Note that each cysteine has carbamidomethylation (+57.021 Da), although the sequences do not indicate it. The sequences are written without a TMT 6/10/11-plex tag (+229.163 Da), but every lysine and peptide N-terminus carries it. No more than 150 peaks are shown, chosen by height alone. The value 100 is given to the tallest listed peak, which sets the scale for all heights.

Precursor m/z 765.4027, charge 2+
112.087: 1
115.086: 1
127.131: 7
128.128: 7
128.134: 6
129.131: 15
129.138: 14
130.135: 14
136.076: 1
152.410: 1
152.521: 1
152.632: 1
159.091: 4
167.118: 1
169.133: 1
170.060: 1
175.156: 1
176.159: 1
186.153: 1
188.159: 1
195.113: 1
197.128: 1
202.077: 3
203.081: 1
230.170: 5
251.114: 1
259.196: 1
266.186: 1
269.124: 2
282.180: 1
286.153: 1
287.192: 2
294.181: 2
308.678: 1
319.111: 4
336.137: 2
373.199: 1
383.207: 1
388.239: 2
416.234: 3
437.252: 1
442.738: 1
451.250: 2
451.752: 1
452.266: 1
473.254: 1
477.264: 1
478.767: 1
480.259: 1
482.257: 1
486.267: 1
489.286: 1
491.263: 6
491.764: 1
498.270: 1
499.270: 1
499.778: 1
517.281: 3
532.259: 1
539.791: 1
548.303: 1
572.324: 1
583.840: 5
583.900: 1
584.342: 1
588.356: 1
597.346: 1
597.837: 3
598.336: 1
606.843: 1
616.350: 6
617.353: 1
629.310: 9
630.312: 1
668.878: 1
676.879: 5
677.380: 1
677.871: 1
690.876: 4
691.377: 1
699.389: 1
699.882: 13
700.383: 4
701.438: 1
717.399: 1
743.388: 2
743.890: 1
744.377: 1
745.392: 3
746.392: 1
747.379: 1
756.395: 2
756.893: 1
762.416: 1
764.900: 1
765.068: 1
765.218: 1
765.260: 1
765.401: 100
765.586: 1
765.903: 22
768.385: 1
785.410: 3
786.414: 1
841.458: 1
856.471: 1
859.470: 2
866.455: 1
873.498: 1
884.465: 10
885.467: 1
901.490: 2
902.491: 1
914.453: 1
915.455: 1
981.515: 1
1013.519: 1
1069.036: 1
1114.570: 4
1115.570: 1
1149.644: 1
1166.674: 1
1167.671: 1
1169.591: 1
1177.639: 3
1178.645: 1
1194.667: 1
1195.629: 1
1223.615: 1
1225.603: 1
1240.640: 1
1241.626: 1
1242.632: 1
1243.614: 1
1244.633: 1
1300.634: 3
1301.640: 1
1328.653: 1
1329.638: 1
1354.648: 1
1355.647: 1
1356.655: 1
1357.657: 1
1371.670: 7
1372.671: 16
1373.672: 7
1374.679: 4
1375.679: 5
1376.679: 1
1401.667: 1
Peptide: GETVERPPVWM
ID confidence: almost certain, 99%
Calculated monoisotopic mass: 1528.7911 Da
Mass error: -0.2 ppm
Explained intensity: 71%
Observed mass: 1528.791 Da
Cleavage: one end was not made by the enzyme
What each peak is:
765.401,precursor^2
765.903,precursor^2 13C
129.131,reporter ion
129.138,reporter ion
130.135,reporter ion
884.465,b6-NH3
629.310,y5
128.128,reporter ion
127.131,reporter ion
128.134,reporter ion
616.350,b4
491.263,b7-NH3^2
230.170,cleaved tag
159.091,Imm-W
690.876,b10^2
1114.570,y9
745.392,b5
416.234,b2
517.281,b3
785.410,y6
1177.639,b9-NH3
597.837,b9^2
901.490,b6
336.137,y2
451.250,b6^2
294.181,int(PPV)
388.239,a2
287.192,b1
756.395,precursor-H2O^2
1013.519,y8
1243.614,y10
885.467,b6-NH3 13C
539.791,b8-NH3^2
914.453,y7
491.764,b7-NH3^2 13C
598.336,b9^2 13C
1166.674,a9
630.312,y5 13C
480.259,int(ERPP)
532.259,y4
1194.667,b9
588.356,a4
691.377,b10^2 13C
1115.570,y9 13C
768.385,y6-NH3
489.286,a3
717.399,a5
981.515,b7-NH3
873.498,a6
617.353,b4 13C
169.133,int(PV-CO)
499.778,b7^2
1178.645,b9-NH3 13C
548.303,b8^2
259.196,a1
756.893,precursor-H2O^2 13C
195.113,int(PP)
902.491,b6 13C
451.752,b6^2 13C
197.128,int(PV)
786.414,y6 13C
442.738,b6-NH3^2
746.392,b5 13C
383.207,int(PVW)
112.087,Imm-R-NH3
1225.603,y10-H2O
486.267,int(TVER)
286.153,int(ER)
167.118,int(PP-CO)
915.455,y7 13C
1167.671,a9 13C

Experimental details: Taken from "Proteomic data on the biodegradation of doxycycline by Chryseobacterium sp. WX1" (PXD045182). organism=Chryseobacterium sp. P567. Sample details: strain: WX1; material: cells; time: 24 h; medium: doxycycline degradation medium. Protease used: trypsin. Spectra were recorded on Orbitrap Exploris 480 using HCD fragmentation.